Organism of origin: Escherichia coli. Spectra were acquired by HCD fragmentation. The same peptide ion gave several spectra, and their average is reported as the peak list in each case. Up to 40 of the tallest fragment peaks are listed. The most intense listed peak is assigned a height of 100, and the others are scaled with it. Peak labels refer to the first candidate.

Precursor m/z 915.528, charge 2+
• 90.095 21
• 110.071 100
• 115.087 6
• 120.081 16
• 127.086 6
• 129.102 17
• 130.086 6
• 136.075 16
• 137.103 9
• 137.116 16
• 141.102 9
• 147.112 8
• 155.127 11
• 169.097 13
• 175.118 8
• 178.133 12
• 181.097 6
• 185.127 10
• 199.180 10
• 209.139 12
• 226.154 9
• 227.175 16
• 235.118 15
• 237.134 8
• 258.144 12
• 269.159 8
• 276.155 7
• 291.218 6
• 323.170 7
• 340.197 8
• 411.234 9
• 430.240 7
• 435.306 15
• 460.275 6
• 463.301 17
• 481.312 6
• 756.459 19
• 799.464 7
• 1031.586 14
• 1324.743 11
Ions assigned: {"110.071": "imm. H", "129.102": "y1-H2O", "463.301": "b4", "227.175": "b2", "435.306": "a4", "1031.586": "b10", "258.144": "y2-H2O", "199.180": "a2", "411.234": "int(PK[Carbamyl]AA)", "147.112": "y1", "340.197": "int(PK[Carbamyl]A)", "276.155": "y2", "799.464": "y7", "130.086": "y1-NH3", "460.275": "y4"}
Top candidate: LLVHPSTSPVPK[Carbamyl]AAIEK
Reliability: 90%
Next best: none found
Mods: carbamylation on K12
Formula: C83H140N22O24
Stretches of unproven order: V3-H4, P5-V10, P11-A13, A14-I15